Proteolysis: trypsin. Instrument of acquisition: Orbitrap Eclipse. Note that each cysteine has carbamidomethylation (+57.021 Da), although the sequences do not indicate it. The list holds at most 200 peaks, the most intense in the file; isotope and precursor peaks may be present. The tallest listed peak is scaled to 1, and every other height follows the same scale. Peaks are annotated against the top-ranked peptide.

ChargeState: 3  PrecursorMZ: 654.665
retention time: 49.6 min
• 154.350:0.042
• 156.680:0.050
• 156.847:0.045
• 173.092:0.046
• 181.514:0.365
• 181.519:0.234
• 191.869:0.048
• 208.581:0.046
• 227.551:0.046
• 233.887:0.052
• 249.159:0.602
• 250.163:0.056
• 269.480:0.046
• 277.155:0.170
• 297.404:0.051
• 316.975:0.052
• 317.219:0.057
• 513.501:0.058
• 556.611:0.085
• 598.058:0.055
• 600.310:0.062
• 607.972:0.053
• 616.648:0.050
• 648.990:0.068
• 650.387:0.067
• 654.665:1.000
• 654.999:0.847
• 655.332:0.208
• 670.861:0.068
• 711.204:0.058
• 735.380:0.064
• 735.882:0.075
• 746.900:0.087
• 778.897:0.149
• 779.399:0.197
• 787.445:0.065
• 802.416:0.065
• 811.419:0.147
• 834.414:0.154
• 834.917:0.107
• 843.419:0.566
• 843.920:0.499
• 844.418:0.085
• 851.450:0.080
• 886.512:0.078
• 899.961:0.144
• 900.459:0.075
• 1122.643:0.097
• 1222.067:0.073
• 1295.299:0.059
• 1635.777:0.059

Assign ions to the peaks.
y3+ +GLK: 317.22
y6+ +YGL: 650.39
y7+ +H: 787.45
y8+ +V: 886.51
y10+ +HV: 1122.64
y12++ +AM(+15.99): 670.86
y13++ +E: 735.38
y14++ +S: 778.90
y15++ +E: 843.42
y16++ +L: 899.96
y16+++: 600.31
b2+ +YL: 277.16
y14-CH4SO++: 746.90
y15-CH4SO++: 811.42
y15-H2O++: 834.41
a2+: 249.16
p-NH3+++: 648.99
p+++: 654.67
a2+ isotope: 250.16
p+++ isotope: 655.00
p+++ 2nd isotope: 655.33
y13++ isotope: 735.88
y14++ isotope: 779.40
y15-H2O++ isotope: 834.92
y15++ isotope: 843.92
y15++ 2nd isotope: 844.42
y16++ isotope: 900.46

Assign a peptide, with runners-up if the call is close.
  YLESEAM(+15.99)HVVHYGLGLK: 99%